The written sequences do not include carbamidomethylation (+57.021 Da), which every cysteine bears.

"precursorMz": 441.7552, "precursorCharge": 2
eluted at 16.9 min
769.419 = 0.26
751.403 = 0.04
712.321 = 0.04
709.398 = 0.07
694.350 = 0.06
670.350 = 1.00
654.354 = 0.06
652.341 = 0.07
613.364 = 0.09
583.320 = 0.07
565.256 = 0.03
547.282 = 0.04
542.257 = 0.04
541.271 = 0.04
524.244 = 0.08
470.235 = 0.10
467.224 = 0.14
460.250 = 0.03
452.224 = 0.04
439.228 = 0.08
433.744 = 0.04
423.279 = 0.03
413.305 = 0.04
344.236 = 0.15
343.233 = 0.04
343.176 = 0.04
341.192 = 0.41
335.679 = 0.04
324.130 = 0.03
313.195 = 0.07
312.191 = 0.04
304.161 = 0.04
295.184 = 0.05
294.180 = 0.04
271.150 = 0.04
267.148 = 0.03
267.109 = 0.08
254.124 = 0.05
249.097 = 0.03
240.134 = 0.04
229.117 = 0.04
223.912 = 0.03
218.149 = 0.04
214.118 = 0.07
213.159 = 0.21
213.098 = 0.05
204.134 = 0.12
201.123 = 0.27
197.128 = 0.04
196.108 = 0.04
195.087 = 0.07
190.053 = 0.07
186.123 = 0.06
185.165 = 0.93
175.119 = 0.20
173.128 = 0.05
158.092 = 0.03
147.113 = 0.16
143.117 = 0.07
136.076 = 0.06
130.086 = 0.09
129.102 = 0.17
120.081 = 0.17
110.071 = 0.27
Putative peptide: IVSLEHGK, near certain
PTMs: none
Molecular formula: C39H67N11O12
Calculated mass: 881.4971 Da
Bonds covered: 7 of 7
Measured neutral mass: 881.496 Da
Explained peaks:
y6: 670.350
a2: 185.165
y3: 341.192
imm. H: 110.071
internal-SL: 201.123
y7: 769.419
b2: 213.159
y1-18: 129.102
y1: 147.113
internal-SLEH: 467.224
y2: 204.134
y4: 470.235
y1-17: 130.086
internal-EH: 267.109
internal-HG: 195.087
y5: 583.320
y6-18: 652.341
y2-18: 186.123
internal-SL-28: 173.128
y4-18: 452.224
y6^2: 335.679
y7-18: 751.403
internal-EH-18: 249.097
internal-EHG: 324.130

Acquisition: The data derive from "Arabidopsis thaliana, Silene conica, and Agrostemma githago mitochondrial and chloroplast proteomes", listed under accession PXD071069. Conditions of this sample: organism: Arabidopsis thaliana; strain: Col-0; material: purified chloroplasts from rosette leaves; time: about 9 weeks after sowing; medium: potting mix, short day (10 h light); extract: PreOmics iST lysis, S-trap tryptic digest. Protein cleavage by trypsin. Instrument: Q Exactive HF, HCD.